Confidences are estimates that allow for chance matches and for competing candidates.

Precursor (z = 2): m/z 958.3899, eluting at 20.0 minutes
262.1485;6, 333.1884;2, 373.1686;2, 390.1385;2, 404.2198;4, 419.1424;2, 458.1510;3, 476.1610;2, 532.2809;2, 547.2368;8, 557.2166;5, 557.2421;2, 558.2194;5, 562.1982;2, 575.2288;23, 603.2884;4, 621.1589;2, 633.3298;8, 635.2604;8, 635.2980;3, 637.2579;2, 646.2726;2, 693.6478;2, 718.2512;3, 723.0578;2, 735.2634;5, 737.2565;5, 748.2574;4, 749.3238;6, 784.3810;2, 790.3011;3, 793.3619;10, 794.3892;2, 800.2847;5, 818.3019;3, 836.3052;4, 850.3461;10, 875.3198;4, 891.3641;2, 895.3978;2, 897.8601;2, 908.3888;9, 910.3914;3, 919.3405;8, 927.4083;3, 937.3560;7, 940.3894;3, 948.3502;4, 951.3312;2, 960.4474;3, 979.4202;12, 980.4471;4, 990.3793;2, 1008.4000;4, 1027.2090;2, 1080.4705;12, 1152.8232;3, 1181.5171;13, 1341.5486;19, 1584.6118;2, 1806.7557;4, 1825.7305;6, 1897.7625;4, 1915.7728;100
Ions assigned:
ion	m/z
y2 +SR	262.1485
y3 +A	333.1884
y4 +A	404.2198
y5 +Q	532.2809
y6 +T	633.3298
y7 +C(+57.02)	793.3619
y8 +D	908.3888
y9 +A	979.4202
y10 +T	1080.4705
y11 +T	1181.5171
y12 +C(+57.02)	1341.5486
y14(2+) +GV	749.3238
y16(2+) +SD	850.3461
b4	419.1424
b5 +G	476.1610
b6 +V	575.2288
b7 +C(+57.02)	735.2634
b8 +T	836.3052
b9 +T	937.3560
b10 +A	1008.4000
y8-17	891.3641
b5-18	458.1510
b6-18	557.2166
b8-18	818.3019
b9-18	919.3405
b10-18	990.3793
a6	547.2368
precursor	1915.7728
Best hit: TDSDGVC(+57.02)TTADC(+57.02)TQAASR
Match probability: 99%
PTMs: carbamidomethylation on C7 and carbamidomethylation on C12
Bonds covered: 14 of 17

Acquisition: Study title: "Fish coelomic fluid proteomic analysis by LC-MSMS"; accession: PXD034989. The digest was prepared with trypsin. Instrument of acquisition: timsTOF Pro.